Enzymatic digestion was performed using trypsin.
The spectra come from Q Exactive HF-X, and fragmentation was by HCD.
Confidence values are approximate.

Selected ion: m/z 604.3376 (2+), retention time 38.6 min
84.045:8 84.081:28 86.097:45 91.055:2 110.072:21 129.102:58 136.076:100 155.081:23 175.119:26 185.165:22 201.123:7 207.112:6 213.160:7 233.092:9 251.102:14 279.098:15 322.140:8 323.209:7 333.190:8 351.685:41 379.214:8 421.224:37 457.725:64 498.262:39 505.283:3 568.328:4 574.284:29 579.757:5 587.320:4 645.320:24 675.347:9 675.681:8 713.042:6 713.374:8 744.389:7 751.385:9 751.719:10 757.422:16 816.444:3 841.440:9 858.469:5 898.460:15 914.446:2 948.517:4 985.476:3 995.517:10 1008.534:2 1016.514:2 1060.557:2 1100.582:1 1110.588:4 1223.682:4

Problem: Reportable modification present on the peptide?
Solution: No modifications to list.

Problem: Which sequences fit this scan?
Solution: VLPGPVAPENSK
ID confidence: 0.99

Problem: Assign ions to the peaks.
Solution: 84.05 is imm(E-H2O); 84.08 is imm(K-NH3); 86.10 is imm(L/I); 129.10 is y1-H2O; 185.17 is a2; 213.16 is b2; 421.22 is y8++; 498.26 is y10++; 574.28 is y5; 645.32 is y6; 744.39 is y7; 841.44 is y8; 898.46 is y9; 995.52 is y10

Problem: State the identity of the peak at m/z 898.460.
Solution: Assignment for m/z 898.460: y9, i.e. the last 9 residues (GPVAPENSK), charge 1+.

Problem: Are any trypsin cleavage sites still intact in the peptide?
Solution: Missed cleavages: none.

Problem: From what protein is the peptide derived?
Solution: Chromodomain-helicase-DNA-binding protein 8 (Chd8, Q09XV5), residues 2407 to 2418.